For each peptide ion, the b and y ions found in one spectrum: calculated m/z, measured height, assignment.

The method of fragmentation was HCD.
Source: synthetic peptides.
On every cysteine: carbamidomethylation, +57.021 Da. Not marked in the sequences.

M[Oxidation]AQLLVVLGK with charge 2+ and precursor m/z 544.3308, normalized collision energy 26
869.582 [100%] (y8), 741.523 [97%] (y7), 628.439 [72%] (y6), 347.138 [64%] (b3), 219.080 [63%] (b2), 416.287 [53%] (y4), 204.134 [51%] (y2), 515.355 [50%] (y5),
317.218 [48%] (y3), 460.222 [29%] (b4), 940.619 [27%] (y9), 672.375 [24%] (b6), 771.443 [18%] (b7), 573.307 [18%] (b5), 884.527 [10%] (b8), 435.295 [6%] (y8 2+),
147.113 [6%] (y1), 470.813 [1%] (y9 2+)

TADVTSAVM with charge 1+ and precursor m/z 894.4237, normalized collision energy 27
646.304 [100%] (b7), 288.119 [68%] (b3), 387.187 [59%] (b4), 745.373 [43%] (b8), 488.235 [40%] (b5), 575.267 [22%] (b6), 249.127 [14%] (y2), 508.244 [10%] (y5),
173.092 [7%] (b2), 407.196 [3%] (y4), 320.164 [3%] (y3), 150.058 [2%] (y1)

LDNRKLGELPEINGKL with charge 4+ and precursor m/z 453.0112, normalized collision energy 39
431.261 [100%] (y4), 520.298 [89%] (b9 2+), 926.505 [88%] (b8), 463.756 [73%] (b8 2+), 317.218 [71%] (y3), 132.102 [66%] (y1), 260.197 [66%] (y2), 229.118 [36%] (b2),
627.357 [29%] (b5), 499.262 [28%] (b4), 544.345 [25%] (y5), 399.235 [23%] (b7 2+), 1039.589 [20%] (b9), 633.346 [18%] (b11 2+), 568.825 [18%] (b10 2+), 740.441 [15%] (b6),
797.463 [11%] (b7), 370.724 [8%] (b6 2+), 673.388 [7%] (y6)

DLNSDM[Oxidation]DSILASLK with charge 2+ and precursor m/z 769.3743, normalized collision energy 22
655.319 [100%] (y12 2+), 1195.588 [37%] (y11), 347.229 [34%] (y3), 418.266 [27%] (y4), 1108.555 [22%] (y10), 531.350 [21%] (y5), 343.161 [18%] (b3), 229.118 [15%] (b2),
993.529 [13%] (y9), 430.193 [11%] (b4), 1191.520 [11%] (b11), 260.197 [11%] (y2), 846.493 [11%] (y8), 1309.630 [11%] (y12), 147.113 [8%] (y1), 1120.483 [8%] (b10),
731.466 [8%] (y7), 1007.399 [7%] (b9), 545.220 [6%] (b5), 711.861 [5%] (y13 2+), 598.297 [5%] (y11 2+), 644.434 [5%] (y6), 692.256 [4%] (b6), 807.283 [4%] (b7),
1278.552 [4%] (b12), 894.315 [1%] (b8), 1391.636 [1%] (b13), 554.781 [1%] (y10 2+)

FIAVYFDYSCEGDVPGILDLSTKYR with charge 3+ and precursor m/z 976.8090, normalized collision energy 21
1249.581 [100%] (y21 2+), 1334.634 [65%] (y23 2+), 1168.049 [57%] (y20 2+), 332.197 [51%] (b3), 955.470 [46%] (y17 2+), 261.160 [38%] (b2), 1094.515 [35%] (y19 2+), 631.859 [31%] (y11 2+),
431.265 [28%] (b4), 1299.115 [23%] (y22 2+), 1037.001 [22%] (y18 2+), 767.417 [15%] (y14 2+), 1106.519 [14%] (b9), 594.329 [14%] (b5)

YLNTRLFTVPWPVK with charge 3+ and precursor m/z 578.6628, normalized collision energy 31
729.417 [100%] (y12 2+), 343.234 [56%] (y3), 626.366 [48%] (y5), 785.959 [36%] (y13 2+), 147.113 [23%] (y1), 277.155 [19%] (b2), 313.687 [13%] (y5 2+), 672.395 [13%] (y11 2+),
648.346 [12%] (b5), 1009.547 [9%] (b8), 529.313 [8%] (y4), 1108.615 [6%] (b9), 761.430 [5%] (b6), 826.482 [3%] (y7), 725.434 [3%] (y6), 973.551 [2%] (y8)

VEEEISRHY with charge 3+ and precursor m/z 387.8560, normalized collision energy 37
562.273 [100%] (y4), 319.140 [59%] (y2), 675.357 [46%] (y5), 804.400 [31%] (y6), 182.081 [18%] (y1), 475.241 [16%] (y3), 229.118 [13%] (b2), 338.182 [12%] (y5 2+),
281.640 [7%] (y4 2+), 933.442 [5%] (y7), 402.704 [3%] (y6 2+), 358.161 [2%] (b3), 467.225 [2%] (y7 2+), 238.124 [1%] (y3 2+), 531.746 [1%] (y8 2+), 487.203 [1%] (b4)

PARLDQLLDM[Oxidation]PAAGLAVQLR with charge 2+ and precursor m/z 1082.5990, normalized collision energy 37
1022.563 [100%] (b9), 553.309 [78%] (b5), 995.600 [40%] (y10), 175.119 [34%] (y1), 325.198 [12%] (b3), 1142.635 [9%] (y11), 681.368 [8%] (b6), 907.536 [7%] (b8),
586.367 [7%] (y5), 169.097 [6%] (b2), 827.510 [6%] (y8), 288.203 [5%] (y2), 416.262 [5%] (y3), 515.330 [4%] (y4), 825.438 [4%] (b16 2+), 585.303 [4%] (b10 2+),
794.452 [4%] (b7), 756.473 [4%] (y7)

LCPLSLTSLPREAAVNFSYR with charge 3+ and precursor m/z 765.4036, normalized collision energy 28
1011.044 [100%] (y18 2+), 274.122 [25%] (b2), 905.976 [21%] (y16 2+), 805.918 [14%] (y14 2+), 862.460 [7%] (y15 2+), 962.518 [4%] (y17 2+), 755.394 [4%] (y13 2+), 755.408 [4%] (b14 2+),
371.175 [3%] (b3), 175.119 [3%] (y1), 655.336 [3%] (y11 2+), 1091.060 [1%] (y19 2+), 484.259 [1%] (b4)

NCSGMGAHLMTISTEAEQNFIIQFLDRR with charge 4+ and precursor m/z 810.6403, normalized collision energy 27
989.160 [100%] (y26 3+), 275.081 [92%] (b2), 984.003 [60%] (y16 2+), 825.442 [51%] (y13 2+), 940.487 [40%] (y15 2+), 960.149 [37%] (y25 3+), 889.963 [33%] (y14 2+), 789.923 [26%] (y12 2+),
1091.069 [24%] (y18 2+), 1040.545 [20%] (y17 2+), 1156.589 [18%] (y19 2+), 897.462 [16%] (y23 3+), 166.114 [14%] (y2 2+), 725.402 [13%] (y11 2+), 331.220 [13%] (y2), 580.736 [11%] (b11 2+),
464.692 [11%] (b9 2+), 1213.131 [9%] (y20 2+), 408.150 [9%] (b8 2+), 362.113 [9%] (b3), 175.119 [8%] (y1), 661.372 [7%] (y10 2+), 530.212 [5%] (b10 2+), 637.278 [5%] (b12 2+),
627.327 [4%] (y15 3+), 854.776 [4%] (y21 3+), 419.134 [4%] (b4), 280.169 [3%] (y4 2+)

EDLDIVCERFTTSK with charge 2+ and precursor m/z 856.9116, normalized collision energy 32
1127.551 [100%] (y9), 1028.483 [79%] (y8), 473.188 [63%] (b4), 734.877 [41%] (y12 2+), 245.077 [41%] (b2), 620.821 [40%] (y10 2+), 147.113 [31%] (y1), 1355.662 [26%] (y11),
1240.635 [26%] (y10), 234.145 [26%] (y2), 586.272 [19%] (b5), 335.193 [19%] (y3), 678.335 [18%] (y11 2+), 868.452 [16%] (y7), 739.410 [15%] (y6), 358.161 [12%] (b3),
564.279 [9%] (y9 2+), 436.240 [9%] (y4), 1130.515 [8%] (b9), 583.309 [7%] (y5), 1479.678 [6%] (b12), 685.340 [4%] (b6), 1378.631 [4%] (b11), 1566.710 [3%] (b13),
1277.583 [3%] (b10), 1468.746 [2%] (y12)

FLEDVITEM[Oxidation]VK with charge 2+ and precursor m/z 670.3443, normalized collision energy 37
261.160 [100%] (b2), 623.307 [91%] (y5), 736.391 [62%] (y6), 393.217 [54%] (y3), 522.259 [39%] (y4), 505.229 [26%] (b4), 1079.529 [25%] (y9), 950.486 [24%] (y8),
246.181 [20%] (y2), 540.268 [20%] (y9 2+), 147.113 [19%] (y1), 835.459 [18%] (y7), 390.202 [12%] (b3), 604.298 [4%] (b5), 1192.613 [3%] (y10), 312.157 [2%] (y5 2+),
368.699 [1%] (y6 2+)